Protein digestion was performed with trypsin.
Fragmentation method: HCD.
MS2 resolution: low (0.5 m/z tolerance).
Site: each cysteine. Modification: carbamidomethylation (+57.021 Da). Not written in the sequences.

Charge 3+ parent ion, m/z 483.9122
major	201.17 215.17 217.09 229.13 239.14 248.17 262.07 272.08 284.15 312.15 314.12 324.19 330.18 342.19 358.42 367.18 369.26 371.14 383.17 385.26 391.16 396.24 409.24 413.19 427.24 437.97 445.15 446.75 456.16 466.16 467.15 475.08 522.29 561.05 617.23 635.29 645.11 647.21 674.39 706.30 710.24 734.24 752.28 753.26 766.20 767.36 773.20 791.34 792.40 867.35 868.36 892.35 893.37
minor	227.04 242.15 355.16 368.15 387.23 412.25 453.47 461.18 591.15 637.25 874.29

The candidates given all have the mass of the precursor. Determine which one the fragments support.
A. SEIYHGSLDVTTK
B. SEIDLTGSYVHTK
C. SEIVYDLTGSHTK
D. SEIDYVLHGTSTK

B. b and y ions matched in the spectrum: 6 for A, 15 for B, 6 for C and 6 for D.

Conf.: 0.99
Ions assigned:
217.09,b2
248.17,y2
312.15,b3-18
330.18,b3 or b6(2+)
385.26,y3
396.24,y7(2+)
427.24,b4-18
445.15,b4
446.75,y8(2+)
561.05,y10(2+)
617.23,y11(2+)
647.21,y5
734.24,y6
791.34,y7
792.40,y7 isotope
892.35,y8
893.37,y8 isotope